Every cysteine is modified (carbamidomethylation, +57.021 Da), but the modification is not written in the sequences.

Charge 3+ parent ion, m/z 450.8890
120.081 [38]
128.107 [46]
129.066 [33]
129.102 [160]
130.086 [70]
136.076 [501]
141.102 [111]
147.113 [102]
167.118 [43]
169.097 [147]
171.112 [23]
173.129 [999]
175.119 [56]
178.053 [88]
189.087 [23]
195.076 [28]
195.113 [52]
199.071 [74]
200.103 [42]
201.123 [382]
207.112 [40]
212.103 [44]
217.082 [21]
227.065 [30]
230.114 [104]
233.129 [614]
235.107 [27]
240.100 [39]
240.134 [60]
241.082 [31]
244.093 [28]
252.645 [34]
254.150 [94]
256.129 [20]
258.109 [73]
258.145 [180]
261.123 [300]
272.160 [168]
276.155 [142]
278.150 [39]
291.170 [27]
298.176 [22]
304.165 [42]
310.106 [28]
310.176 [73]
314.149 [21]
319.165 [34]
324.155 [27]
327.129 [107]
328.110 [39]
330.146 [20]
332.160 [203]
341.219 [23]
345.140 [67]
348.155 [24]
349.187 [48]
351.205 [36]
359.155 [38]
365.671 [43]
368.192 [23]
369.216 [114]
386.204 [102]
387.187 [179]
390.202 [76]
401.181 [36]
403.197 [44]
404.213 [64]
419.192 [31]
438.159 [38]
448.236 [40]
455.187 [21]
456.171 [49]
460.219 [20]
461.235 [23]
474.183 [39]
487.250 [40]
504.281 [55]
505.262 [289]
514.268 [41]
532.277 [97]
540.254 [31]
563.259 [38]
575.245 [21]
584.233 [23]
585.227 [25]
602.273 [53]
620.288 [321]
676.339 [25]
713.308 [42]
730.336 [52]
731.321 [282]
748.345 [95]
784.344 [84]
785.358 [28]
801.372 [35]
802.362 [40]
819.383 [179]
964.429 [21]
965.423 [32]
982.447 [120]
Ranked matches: {"SLAPYAQDTQEK": 0.99}
Modified residues: none
Calculated mass: 1349.6463 Da
Explained intensity: 82%
Backbone bonds with an ion: 10 of 11
Protein match: Apolipoprotein A-IV (APOA4, P06727)
Measured neutral mass: 1349.645 Da
Residues the ladder does not order: S1-L2
Peak identities: 147.113 = y1, 276.155 = y2, 404.213 = y3, 505.262 = y4, 620.288 = y5, 748.345 = y6, 819.383 = y7, 982.447 = y8, 540.254 = y9(2+), 201.123 = b2, 272.160 = b3, 369.216 = b4, 532.277 = b5, 129.102 = y1-18, 130.086 = y1-17, 258.145 = y2-18, 386.204 = y3-18, 387.187 = y3-17, 487.250 = y4-18, 602.273 = y5-18, 730.336 = y6-18, 731.321 = y6-17, 365.671 = y6-18(2+), 801.372 = y7-18, 802.362 = y7-17, 964.429 = y8-18, 965.423 = y8-17, 254.150 = b3-18, 351.205 = b4-18, 514.268 = b5-18, 173.129 = a2, 341.219 = a4, 504.281 = a5, 141.102 = internal AP-28, 169.097 = internal AP, 189.087 = internal DT-28, 199.071 = internal DT-18, 200.103 = internal AQ, 207.112 = internal YA-28, 212.103 = internal TQ-18, 217.082 = internal DT, 230.114 = internal TQ, 233.129 = internal PY-28, 235.107 = internal YA, 240.100 = internal QE-18, 244.093 = internal QD, 258.109 = internal QE, 261.123 = internal PY, 327.129 = internal QDT-18, 332.160 = internal APY, 345.140 = internal QDT, 359.155 = internal TQE, 403.197 = internal APYA, 460.219 = internal PYAQ, 474.183 = internal DTQE, 575.245 = internal PYAQD, 136.076 = imm. Y

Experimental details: Source organism: Homo sapiens. Experimental condition: material: serum; clinical group: HLA-conferred type 1 diabetes risk. Enzyme used for proteolysis: trypsin. Fragmentation by HCD; spectra measured on Q Exactive HF.